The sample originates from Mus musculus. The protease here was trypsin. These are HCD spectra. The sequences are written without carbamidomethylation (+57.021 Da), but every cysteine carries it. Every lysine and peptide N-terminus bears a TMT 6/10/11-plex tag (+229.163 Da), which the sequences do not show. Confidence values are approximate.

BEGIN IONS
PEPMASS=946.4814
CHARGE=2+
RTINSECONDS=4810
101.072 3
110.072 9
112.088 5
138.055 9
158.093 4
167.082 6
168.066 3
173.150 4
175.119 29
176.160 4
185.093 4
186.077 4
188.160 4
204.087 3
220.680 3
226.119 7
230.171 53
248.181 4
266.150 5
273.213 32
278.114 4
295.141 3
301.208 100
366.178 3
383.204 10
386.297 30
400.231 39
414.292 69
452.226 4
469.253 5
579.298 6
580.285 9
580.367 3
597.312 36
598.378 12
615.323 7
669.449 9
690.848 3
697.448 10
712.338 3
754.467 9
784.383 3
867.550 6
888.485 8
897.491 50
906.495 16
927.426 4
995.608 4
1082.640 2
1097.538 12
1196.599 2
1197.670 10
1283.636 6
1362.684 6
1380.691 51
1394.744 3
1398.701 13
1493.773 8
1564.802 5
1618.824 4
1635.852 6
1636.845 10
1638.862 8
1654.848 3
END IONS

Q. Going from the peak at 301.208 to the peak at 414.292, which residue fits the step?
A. The spacing of 113.084 matches leucine or isoleucine (L/I), whose residue mass is 113.084.

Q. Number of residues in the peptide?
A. Residue count: 15.

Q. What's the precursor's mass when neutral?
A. Neutral mass = 2 × (m/z − 1.00728) = 1890.948 Da.

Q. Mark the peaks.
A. {"175.119": "y1", "400.231": "y3", "301.208": "b1", "414.292": "b2", "598.378": "b4", "697.448": "b5", "754.467": "b6", "867.550": "b7", "995.608": "b8", "1082.640": "b9", "1197.670": "b10", "158.093": "y1-17", "383.204": "y3-17", "469.253": "y4-98", "597.312": "y5-98", "712.338": "y6-98", "927.426": "y8-98", "1097.538": "y10-98", "1196.599": "y11-98", "1283.636": "y12-98", "1380.691": "y13-98", "690.848": "y13-98^2", "1493.773": "y14-98", "580.367": "b4-18", "1394.744": "b12-98", "273.213": "a1", "386.297": "a2", "669.449": "a5", "897.491": "parent-98^2", "167.082": "internal-PS-18", "185.093": "internal-PS", "226.119": "internal-PQ", "101.072": "immonium Q", "112.088": "immonium R-17", "230.171": "tag ion"}

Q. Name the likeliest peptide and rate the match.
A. ALPSVGLQSDQS[Phospho]PQR (confidence 99%)

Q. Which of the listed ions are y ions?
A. y1 and y3.